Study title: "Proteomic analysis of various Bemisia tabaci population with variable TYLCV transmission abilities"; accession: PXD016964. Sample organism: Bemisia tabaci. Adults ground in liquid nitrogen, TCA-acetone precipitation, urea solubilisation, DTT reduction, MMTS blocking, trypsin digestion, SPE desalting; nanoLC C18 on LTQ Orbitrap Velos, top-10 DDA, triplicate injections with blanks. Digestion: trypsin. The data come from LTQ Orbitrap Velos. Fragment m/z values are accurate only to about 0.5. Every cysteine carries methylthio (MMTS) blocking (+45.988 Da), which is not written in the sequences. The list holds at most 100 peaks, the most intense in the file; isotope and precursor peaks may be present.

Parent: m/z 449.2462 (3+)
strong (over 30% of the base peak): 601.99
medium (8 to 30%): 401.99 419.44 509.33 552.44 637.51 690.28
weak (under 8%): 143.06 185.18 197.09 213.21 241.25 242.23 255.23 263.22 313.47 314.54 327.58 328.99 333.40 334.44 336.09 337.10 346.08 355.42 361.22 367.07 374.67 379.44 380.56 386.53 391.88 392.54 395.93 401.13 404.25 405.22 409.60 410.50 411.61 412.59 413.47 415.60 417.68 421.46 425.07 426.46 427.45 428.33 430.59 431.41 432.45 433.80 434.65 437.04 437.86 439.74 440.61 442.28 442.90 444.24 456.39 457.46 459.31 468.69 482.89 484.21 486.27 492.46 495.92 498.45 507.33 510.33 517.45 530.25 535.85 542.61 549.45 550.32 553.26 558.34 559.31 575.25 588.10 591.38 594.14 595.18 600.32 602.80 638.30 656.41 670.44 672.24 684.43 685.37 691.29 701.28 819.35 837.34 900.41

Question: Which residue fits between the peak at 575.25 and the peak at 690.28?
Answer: Difference 115.03, in line with aspartate (D) (residue mass 115.03).

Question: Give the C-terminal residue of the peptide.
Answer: Lysine (K)

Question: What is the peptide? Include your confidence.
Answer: KLAPVFDELGEK (very likely, 90%)

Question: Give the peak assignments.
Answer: y5 (575.25), y6 (690.28), y7 (837.34), y7^2 (419.44), y10^2 (552.44), b5 (509.33), b6 (656.41), b6^2 (328.99), b9^2 (507.33), b5 13C (510.33), y6 13C (691.29)

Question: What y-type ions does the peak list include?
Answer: y5, y6, y7 and y10.

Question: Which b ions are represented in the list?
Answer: b5, b6 and b9.

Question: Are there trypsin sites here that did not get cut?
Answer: Number missed: 1, directly after K1.

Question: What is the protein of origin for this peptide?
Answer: Protein disulfide-isomerase (BEMITA_LOCUS10188, A0A9P0F4F9), residues 398 to 409.